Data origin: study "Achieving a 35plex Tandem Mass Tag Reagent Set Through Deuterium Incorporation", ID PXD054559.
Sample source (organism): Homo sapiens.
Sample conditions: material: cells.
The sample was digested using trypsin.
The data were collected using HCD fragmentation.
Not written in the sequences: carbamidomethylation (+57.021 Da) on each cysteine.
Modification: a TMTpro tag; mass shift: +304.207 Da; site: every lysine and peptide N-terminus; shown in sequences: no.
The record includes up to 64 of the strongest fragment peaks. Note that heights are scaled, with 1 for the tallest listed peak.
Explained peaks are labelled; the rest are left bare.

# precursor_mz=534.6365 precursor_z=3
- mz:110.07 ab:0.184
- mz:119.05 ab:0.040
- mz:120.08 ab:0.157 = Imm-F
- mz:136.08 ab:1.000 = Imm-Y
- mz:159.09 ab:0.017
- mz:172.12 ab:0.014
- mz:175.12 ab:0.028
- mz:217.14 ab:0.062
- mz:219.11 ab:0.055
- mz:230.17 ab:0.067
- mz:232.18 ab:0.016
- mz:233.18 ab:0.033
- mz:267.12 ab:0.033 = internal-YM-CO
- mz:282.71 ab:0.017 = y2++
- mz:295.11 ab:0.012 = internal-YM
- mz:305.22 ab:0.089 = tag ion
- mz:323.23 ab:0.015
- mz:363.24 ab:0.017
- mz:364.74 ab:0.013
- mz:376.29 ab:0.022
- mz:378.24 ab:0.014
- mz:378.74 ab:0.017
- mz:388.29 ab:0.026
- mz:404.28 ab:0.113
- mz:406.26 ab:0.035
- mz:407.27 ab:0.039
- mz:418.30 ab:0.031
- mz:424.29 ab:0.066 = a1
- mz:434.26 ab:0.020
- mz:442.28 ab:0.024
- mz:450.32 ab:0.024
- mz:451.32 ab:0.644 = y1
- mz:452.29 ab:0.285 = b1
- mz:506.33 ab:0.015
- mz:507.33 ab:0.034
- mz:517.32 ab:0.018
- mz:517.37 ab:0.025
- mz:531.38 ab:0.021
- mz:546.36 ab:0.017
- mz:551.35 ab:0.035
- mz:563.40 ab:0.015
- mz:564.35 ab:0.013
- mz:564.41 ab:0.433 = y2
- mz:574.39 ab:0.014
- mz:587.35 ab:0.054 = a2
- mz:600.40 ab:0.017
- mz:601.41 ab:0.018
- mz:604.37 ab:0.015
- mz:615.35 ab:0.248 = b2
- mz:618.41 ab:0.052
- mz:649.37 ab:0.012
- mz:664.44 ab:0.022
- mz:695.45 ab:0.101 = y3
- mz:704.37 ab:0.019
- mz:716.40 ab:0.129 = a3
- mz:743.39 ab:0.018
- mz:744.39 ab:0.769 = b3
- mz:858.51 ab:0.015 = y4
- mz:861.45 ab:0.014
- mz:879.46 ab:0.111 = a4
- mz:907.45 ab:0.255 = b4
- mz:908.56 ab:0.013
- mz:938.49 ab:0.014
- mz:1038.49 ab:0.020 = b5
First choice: FYEYMLK
Match confidence: near certain, 99%
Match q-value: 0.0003
Precursor neutral mass: 1600.888 Da
Stretches of unproven order: none